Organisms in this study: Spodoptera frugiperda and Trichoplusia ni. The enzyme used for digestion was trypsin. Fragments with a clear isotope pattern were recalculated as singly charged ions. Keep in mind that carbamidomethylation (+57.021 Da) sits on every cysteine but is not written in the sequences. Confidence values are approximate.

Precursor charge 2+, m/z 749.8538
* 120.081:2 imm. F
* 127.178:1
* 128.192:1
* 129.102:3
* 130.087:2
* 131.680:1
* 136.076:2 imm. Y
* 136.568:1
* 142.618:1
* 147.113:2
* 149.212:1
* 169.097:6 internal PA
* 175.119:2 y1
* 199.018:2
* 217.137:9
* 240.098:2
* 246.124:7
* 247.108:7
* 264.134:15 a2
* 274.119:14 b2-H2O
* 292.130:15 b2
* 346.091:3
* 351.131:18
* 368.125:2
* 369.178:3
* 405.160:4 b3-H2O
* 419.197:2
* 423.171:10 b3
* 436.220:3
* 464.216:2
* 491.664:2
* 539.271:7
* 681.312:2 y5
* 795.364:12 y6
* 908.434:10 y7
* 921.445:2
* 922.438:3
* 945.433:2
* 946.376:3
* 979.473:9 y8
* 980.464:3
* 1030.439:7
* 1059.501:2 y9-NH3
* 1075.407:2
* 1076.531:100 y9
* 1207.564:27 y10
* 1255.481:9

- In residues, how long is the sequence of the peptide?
  The peptide is 12 residues long.

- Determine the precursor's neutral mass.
  1497.693 Da, found by subtracting 1.00728 from the m/z and multiplying the difference by 2.

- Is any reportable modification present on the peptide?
  No, nothing to report.

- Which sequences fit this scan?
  {"QYMPALNNFMNR": "secure, 99%"}

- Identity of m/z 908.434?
  The identity of the m/z 908.434 peak is y7: the last 7 residues (LNNFMNR), charge 1+.

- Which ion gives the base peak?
  The peak at m/z 1076.531 comes from y9, that is, the last 9 residues (PALNNFMNR), charge 1+.